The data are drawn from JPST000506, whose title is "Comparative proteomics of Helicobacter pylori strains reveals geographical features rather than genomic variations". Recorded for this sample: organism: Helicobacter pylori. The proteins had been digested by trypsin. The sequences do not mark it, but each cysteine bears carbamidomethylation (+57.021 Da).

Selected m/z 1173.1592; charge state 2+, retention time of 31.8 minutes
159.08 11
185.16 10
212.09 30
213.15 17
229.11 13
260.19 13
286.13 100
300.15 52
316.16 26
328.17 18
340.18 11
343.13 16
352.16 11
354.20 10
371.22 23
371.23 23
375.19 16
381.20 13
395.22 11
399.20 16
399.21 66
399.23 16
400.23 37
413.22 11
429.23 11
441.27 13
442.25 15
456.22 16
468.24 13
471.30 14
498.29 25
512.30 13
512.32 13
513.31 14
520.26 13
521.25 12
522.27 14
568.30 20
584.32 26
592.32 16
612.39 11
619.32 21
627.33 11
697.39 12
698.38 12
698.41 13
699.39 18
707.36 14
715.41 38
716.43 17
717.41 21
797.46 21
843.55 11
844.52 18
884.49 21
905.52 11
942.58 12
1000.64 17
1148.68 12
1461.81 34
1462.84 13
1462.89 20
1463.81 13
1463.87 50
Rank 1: VADLVLWSPAFFGVKPNMIIK
ID confidence: probable, 90%
Alternatives: -
Mods: none | Molecular formula: C114H177N25O26S | Calculated monoisotopic mass: 2344.3017 Da | Precursor error: +0.9 ppm | Share of listed intensity explained: 10% | Cleavages seen: 5 of 20 | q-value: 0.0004 | From protein: Urease subunit beta (ureB, P69996) | Stretches of unproven order: V1-V5, L6-W7, P9-G13, V14-K15, P16-K21
Identified fragments:
498.29  b5
698.38  y6-NH3
715.41  y6
797.46  b7
884.49  b8
942.58  y8